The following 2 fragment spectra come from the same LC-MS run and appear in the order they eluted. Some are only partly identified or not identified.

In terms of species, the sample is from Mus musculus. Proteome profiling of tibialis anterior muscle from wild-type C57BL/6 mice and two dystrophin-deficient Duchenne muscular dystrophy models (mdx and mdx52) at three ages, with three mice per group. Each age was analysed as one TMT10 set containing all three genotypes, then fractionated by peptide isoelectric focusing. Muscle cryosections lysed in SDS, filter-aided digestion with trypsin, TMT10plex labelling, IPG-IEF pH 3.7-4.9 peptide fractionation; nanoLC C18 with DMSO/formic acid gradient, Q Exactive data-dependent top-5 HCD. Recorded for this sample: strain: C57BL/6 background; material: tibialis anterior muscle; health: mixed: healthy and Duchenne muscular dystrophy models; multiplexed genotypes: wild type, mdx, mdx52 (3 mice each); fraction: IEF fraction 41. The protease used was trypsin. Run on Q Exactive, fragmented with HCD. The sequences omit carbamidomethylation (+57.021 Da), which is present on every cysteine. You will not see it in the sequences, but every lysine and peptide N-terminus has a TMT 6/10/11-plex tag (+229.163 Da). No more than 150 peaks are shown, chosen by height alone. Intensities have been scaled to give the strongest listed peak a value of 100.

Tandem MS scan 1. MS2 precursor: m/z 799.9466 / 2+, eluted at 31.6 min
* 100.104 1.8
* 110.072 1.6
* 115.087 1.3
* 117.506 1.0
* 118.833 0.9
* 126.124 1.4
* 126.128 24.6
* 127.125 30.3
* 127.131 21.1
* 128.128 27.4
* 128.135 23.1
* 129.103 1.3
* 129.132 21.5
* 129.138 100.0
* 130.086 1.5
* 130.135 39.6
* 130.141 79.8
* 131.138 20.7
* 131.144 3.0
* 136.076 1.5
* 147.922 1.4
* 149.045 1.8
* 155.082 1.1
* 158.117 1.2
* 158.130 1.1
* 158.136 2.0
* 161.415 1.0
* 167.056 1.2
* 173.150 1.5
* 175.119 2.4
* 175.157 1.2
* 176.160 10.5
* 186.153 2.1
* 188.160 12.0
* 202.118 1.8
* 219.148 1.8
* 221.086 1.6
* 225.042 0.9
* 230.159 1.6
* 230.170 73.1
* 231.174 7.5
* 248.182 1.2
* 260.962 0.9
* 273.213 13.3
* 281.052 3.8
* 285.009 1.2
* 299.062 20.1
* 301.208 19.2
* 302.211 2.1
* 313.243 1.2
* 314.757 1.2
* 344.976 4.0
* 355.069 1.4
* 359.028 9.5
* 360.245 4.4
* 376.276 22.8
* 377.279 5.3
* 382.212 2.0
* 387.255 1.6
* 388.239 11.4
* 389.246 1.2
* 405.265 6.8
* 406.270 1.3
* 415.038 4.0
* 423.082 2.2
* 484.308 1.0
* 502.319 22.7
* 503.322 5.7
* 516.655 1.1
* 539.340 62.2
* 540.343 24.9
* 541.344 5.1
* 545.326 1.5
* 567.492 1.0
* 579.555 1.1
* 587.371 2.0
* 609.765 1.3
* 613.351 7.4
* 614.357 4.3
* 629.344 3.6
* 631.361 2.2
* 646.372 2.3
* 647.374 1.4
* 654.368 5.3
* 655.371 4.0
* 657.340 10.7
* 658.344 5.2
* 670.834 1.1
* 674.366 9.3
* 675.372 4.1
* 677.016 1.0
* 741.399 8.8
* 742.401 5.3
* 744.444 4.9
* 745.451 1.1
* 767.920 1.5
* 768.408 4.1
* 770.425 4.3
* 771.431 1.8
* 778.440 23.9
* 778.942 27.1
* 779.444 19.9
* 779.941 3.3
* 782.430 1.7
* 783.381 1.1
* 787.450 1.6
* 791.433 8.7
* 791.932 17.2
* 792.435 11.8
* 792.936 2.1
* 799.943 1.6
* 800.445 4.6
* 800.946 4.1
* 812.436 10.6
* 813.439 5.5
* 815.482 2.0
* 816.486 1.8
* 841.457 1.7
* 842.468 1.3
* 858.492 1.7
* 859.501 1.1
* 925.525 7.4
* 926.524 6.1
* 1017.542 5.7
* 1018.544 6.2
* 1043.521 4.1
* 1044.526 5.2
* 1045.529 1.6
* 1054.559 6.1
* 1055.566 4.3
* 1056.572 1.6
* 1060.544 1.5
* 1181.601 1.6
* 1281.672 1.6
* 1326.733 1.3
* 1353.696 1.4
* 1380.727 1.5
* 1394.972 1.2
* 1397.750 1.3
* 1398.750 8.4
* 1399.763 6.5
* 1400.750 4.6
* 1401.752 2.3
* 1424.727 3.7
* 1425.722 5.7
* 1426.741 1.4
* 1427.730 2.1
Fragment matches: y1+ +K = 376.28, y2+ +Y = 539.34, y3+ +D = 654.37, y4+ +S = 741.40, y5+ +A = 812.44, y6+ +I = 925.53, b4+ = 674.37, b5+ +I = 787.45, b6+ +A = 858.49, b8+ +SD = 1060.54, b4-NH3+ = 657.34, b5-NH3+ = 770.43, b6-NH3+ = 841.46, b8-NH3+ = 1043.52, precursor-NH3++ = 791.43, imm. Y = 136.08, whole tag = 230.17, tag reporter = 126.12, tag reporter = 126.13, tag reporter = 127.13, tag reporter = 127.13, tag reporter = 128.13, tag reporter = 128.14, tag reporter = 129.13, tag reporter = 129.14, tag reporter = 130.14, tag reporter = 130.14, tag reporter = 131.14, tag reporter = 131.14, whole tag M+1 = 231.17, y1+ M+1 = 377.28, y2+ M+1 = 540.34, y2+ M+2 = 541.34, y3+ M+1 = 655.37, b4-NH3+ M+1 = 658.34, b4+ M+1 = 675.37, y4+ M+1 = 742.40, b5-NH3+ M+1 = 771.43, y5+ M+1 = 813.44, b6-NH3+ M+1 = 842.47, b6+ M+1 = 859.50, y6+ M+1 = 926.52, b8-NH3+ M+1 = 1044.53, b8-NH3+ M+2 = 1045.53
Potential peptides:
1) SSRNIASDYK (prob. 60%)

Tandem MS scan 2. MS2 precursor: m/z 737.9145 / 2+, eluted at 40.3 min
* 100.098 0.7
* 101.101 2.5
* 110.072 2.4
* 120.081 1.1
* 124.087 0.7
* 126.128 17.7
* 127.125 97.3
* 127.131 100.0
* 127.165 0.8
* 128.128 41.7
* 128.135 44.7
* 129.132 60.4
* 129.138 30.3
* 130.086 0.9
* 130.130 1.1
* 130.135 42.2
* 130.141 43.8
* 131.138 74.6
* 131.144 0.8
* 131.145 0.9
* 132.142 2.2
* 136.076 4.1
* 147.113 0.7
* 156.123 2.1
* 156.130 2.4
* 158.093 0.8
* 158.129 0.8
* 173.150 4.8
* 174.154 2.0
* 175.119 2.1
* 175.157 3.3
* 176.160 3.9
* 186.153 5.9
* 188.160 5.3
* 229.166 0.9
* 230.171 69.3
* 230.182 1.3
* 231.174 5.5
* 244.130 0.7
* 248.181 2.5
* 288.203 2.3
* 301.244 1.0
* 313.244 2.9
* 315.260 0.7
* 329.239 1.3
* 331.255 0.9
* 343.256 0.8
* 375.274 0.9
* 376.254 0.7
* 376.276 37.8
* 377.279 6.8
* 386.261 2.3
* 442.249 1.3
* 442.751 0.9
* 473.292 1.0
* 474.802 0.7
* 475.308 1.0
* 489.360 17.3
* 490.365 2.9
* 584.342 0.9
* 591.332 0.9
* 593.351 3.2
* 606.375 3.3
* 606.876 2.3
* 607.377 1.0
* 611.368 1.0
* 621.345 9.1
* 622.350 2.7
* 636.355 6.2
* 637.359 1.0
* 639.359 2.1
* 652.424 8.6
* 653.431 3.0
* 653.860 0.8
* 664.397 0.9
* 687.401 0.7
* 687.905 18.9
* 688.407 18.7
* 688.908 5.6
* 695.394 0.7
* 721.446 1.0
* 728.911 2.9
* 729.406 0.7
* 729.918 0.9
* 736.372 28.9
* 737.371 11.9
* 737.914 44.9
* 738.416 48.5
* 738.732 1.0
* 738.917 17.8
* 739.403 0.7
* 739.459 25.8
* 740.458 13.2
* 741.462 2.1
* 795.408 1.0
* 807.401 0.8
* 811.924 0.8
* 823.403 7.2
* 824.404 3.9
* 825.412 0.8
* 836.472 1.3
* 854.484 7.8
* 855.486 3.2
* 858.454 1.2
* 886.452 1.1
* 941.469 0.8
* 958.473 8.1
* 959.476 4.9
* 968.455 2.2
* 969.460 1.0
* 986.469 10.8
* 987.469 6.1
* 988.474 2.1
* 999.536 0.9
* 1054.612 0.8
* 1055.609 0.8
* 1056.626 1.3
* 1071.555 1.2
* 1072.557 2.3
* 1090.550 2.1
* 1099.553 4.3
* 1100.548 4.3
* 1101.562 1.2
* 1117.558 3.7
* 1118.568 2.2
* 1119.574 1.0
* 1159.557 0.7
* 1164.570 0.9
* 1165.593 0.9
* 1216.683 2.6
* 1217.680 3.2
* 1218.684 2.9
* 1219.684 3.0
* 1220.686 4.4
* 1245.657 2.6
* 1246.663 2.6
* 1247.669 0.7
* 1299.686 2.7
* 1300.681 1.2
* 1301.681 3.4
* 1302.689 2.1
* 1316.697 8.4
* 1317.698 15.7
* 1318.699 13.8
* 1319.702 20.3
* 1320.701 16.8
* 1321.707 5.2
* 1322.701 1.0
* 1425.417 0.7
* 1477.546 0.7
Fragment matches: y1+ +K = 376.28, y2+ +L = 489.36, y3+ +Y = 652.42, b1+ +L = 343.26, b4+ +M[+15.9949]WM[+15.9949] = 823.40, b5+ +Y = 986.47, b6+ +L = 1099.55, b5-H2O+ = 968.46, a1+ = 315.26, a4+ = 795.41, a5+ = 958.47, a6+ = 1071.56, precursor-H2O++ = 728.91, precursor++ = 737.91, imm. Y = 136.08, whole tag = 230.17, tag reporter = 126.13, tag reporter = 127.13, tag reporter = 127.13, tag reporter = 128.13, tag reporter = 128.14, tag reporter = 129.13, tag reporter = 129.14, tag reporter = 130.13, tag reporter = 130.14, tag reporter = 130.14, tag reporter = 131.14, tag reporter = 131.14, tag reporter = 131.15, tag reporter M+1 = 132.14, whole tag M+1 = 231.17, y1+ M+1 = 377.28, y2+ M+1 = 490.37, y3+ M+1 = 653.43, precursor-H2O++ M+1 = 729.41, precursor++ M+1 = 738.42, precursor++ M+2 = 738.92, b4+ M+1 = 824.40, b4+ M+2 = 825.41, a5+ M+1 = 959.48, b5-H2O+ M+1 = 969.46, b5+ M+1 = 987.47, b5+ M+2 = 988.47, b6+ M+1 = 1100.55
Potential peptides:
1) LM[+15.9949]WM[+15.9949]YLK (prob. 35%)